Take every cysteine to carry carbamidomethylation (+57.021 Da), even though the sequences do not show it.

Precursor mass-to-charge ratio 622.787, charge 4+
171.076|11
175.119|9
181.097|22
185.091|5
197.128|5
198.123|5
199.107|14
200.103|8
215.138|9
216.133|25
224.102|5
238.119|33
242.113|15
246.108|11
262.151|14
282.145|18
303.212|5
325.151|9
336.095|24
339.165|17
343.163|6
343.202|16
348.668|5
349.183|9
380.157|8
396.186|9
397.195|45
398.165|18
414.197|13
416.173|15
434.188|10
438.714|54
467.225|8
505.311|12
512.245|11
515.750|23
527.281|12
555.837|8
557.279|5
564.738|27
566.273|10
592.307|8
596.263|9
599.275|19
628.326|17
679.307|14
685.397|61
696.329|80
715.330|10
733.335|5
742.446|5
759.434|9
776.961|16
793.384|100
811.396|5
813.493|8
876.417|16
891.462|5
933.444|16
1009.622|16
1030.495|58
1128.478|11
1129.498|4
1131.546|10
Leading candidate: SGTSTPTTPGSTAITPGT(ph)PPSYSSR, very strong, 99%
Mods: phosphorylation on T18 | Elemental formula: C101H163N28O43P | Bond coverage: 11 of 24 | Order not shown by the fragments: S1-T3, S4-T5, P6-T8, P9-T15, P16-T18
Peaks accounted for: 175.119 [y1] | 181.097 [internal TP-H2O] | 185.091 [internal PS] | 197.128 [internal IT-H2O] | 199.107 [internal TP] | 215.138 [internal IT] | 224.102 [internal PGS-H2O] | 242.113 [internal PGS] | 246.108 [b3] | 262.151 [y2] | 282.145 [internal PPS] | 336.095 [internal PGT(ph)] | 343.163 [internal TPGS] | 348.668 [y6++] | 349.183 [y3] | 397.195 [y7++] | 414.197 [internal PGSTA] | 416.173 [b5-H2O] | 434.188 [b5] | 438.714 [y8-H3PO4++] | 467.225 [y9-H3PO4++] | 512.245 [y4] | 515.750 [y10-H3PO4++] | 527.281 [internal PGSTAI] | 564.738 [y10++] | 566.273 [y11-H3PO4++] | 599.275 [y5] | 679.307 [y6-NH3] | 696.329 [y6] | 715.330 [b8-H2O] | 733.335 [b8] | 793.384 [y7] | 876.417 [y8-H3PO4] | 933.444 [y9-H3PO4] | 1030.495 [y10-H3PO4] | 1128.478 [y10] | 1131.546 [y11-H3PO4]

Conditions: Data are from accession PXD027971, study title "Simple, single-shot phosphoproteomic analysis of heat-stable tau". Species listed for the study: Macaca mulatta and Rattus norvegicus. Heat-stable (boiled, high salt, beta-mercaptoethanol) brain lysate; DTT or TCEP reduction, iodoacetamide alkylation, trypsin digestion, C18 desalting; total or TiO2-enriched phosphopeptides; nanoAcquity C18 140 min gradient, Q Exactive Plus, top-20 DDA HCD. Sample conditions: material: dorsolateral prefrontal cortex; time: 7 years of age; age group: young; extract: heat-stable fraction, TiO2 phosphopeptide enrichment. Protein cleavage by trypsin.